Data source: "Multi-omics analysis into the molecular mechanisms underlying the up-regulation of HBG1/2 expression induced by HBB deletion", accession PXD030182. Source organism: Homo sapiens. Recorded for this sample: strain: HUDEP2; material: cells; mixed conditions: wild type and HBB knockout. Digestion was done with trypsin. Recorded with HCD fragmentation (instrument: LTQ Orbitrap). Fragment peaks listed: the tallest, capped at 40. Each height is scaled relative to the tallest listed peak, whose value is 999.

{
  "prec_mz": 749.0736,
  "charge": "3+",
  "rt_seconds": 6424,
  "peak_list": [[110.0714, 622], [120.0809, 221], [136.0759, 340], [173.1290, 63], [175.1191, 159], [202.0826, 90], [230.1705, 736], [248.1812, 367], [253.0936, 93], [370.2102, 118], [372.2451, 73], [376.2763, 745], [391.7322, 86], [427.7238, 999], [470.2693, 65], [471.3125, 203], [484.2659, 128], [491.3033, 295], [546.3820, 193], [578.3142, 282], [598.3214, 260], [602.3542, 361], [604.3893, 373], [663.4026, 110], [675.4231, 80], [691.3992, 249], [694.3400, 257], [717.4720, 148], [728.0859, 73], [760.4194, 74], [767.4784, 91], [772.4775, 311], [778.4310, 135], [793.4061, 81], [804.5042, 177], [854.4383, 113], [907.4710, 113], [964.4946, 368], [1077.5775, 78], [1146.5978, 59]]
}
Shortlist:
1. [+229.1629]-FSNISEGLSNYSIIDK[+229.1629] - 0.99
PTMs: a TMT 6/10/11-plex tag on the N-terminus and a TMT 6/10/11-plex tag on K16
Monoisotopic mass: 2244.2044 Da
Error: -2.4 ppm
Share of listed intensity explained: 48%
Bonds covered: 11 of 15
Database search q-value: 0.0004
Organism: Homo sapiens
Marked peaks: 120.0809 = imm F | 136.0759 = imm Y | 230.1705 = intact tag | 376.2763 = y1 | 491.3033 = y2 | 578.3142 = b3 | 604.3893 = y3 | 663.4026 = a4 | 691.3992 = b4 | 717.4720 = y4 | 760.4194 = b5-H2O | 778.4310 = b5 | 804.5042 = y5 | 907.4710 = b6 | 964.4946 = b7 | 1077.5775 = b8 | 1146.5978 = b9-H2O
Apparently also in the isolation window: [+229.1629]-AAVMHDILDM[+15.9949]MPEGIK[+229.1629], 3+, precursor 749.07. Ions: 372.2451 = b2 | 471.3125 = b3 | 546.3820 = y3 | 602.3542 = b4 | 675.4231 = y4 | 772.4775 = y5 | 854.4383 = b6